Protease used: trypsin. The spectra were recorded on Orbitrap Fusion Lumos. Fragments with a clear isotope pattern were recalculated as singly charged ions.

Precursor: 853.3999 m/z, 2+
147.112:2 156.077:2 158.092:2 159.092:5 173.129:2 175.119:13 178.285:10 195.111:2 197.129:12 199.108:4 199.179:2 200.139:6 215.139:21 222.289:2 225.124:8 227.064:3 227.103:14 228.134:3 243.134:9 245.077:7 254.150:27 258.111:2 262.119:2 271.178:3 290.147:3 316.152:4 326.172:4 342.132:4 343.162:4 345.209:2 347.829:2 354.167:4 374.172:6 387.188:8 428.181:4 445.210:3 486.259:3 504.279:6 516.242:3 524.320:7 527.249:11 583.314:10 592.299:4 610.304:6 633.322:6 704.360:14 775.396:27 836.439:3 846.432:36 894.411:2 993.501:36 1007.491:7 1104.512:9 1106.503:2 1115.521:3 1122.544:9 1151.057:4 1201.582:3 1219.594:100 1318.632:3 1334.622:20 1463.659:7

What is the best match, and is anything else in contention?
1) ELEDPEFAAAETLDR - 99%

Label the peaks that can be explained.
y1 175.12 | y2 290.15 | y4 504.28 | y5 633.32 | y6 704.36 | y7 775.40 | y8 846.43 | y9 993.50 | y10 1122.54 | y11 1219.59 | y11(2+) 610.30 | y12 1334.62 | y13 1463.66 | b2 243.13 | y1-NH3 158.09 | y11-H2O 1201.58 | b2-H2O 225.12 | b3-H2O 354.17 | a2 215.14 | int PE-CO 199.11 | int ED-H2O 227.06 | int PE 227.10 | int ED 245.08 | int EDP 342.13 | int AAAE 343.16 | int PEF 374.17 | int PEFA 445.21